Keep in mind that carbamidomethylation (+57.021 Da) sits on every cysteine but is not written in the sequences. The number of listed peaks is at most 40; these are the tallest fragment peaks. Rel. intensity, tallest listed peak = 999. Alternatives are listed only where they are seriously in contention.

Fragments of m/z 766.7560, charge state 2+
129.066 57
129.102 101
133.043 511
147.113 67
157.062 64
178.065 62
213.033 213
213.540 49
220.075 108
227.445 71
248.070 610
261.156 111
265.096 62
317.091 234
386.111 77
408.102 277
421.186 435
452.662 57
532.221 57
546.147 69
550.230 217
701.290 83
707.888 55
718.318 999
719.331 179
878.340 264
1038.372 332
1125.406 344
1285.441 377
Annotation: y1-H2O 129.102; immonium C(cam) 133.043; y1 147.113; a2 220.075; b2 248.070; y2 261.156; b3 408.102; y3 421.186; y4-H2O 532.221; y4 550.230; y6-NH3 701.290; y6 718.318; y6+i 719.331; y7 878.340; y8 1038.372; y9 1125.406; y10 1285.441
Peptide call: SCCSCCPAECNK
Estimated confidence: 0.99
Modified residues: only the fixed ones
Molecular formula: C54H89N19O23S5
Theoretical neutral mass: 1531.4982 Da
Error: -0.5 ppm
Backbone bonds with an ion: 9 of 11
Residues whose order the peaks leave open: S1-C2, P7-A8

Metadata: The sample was obtained from Xenopus tropicalis. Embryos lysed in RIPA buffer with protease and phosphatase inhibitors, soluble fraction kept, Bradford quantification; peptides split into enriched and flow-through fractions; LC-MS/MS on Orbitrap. Sample details: material: whole embryo lysate, soluble fraction; genotype: mink1 crispant; treatment: Cas9 with mink1 sgRNA injection; time: stage 10. The spectra were recorded on LTQ Orbitrap Elite.